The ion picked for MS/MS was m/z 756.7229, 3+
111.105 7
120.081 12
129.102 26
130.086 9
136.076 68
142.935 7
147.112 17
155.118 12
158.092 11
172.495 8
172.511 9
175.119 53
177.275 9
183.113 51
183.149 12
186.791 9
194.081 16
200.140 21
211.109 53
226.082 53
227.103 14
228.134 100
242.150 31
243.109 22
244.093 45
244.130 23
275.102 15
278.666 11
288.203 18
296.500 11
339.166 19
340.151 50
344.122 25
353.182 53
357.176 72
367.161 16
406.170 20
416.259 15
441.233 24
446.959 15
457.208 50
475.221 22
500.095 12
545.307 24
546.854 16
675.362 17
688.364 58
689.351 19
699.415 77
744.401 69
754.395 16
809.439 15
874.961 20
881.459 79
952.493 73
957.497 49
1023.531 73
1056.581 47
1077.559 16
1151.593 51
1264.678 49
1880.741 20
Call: LNEYNQLQLQAAHAQEQIR picked at isotope +1
Conf.: 0.90
Lower-ranked matches: none found
Mods: none
Molecular formula: C97H155N31O32
Protein match: Alpha-S1-casein (CSN1S1, P47710)
Measured neutral mass: 2267.147 Da (M+1 peak)
Order not shown by the fragments: L1-N2, Y4-Q8, A14-Q15
Peak labels: b2 at 228.13 | y7 at 881.46 | y9 at 1023.53 | y8 at 952.49 | b3 at 357.18 | y6 at 744.40 | imm(Y) at 136.08 | y12-NH3++ at 688.36 | b2-NH3 at 211.11 | y1 at 175.12 | int NE-H2O at 226.08 | y10 at 1151.59 | int AQEQ at 457.21 | b3-NH3 at 340.15 | y11 at 1264.68 | int NE at 244.09 | int QL at 242.15 | y4 at 545.31 | y7++ at 441.23 | int NQ at 243.11 | a2 at 200.14 | int YNQ at 406.17 | b3-H2O at 339.17 | y2 at 288.20 | y3 at 416.26 | y1-NH3 at 158.09

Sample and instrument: The sample material stems from Homo sapiens. Enzymatic digestion was performed using trypsin. Tandem mass spectra were obtained by HCD.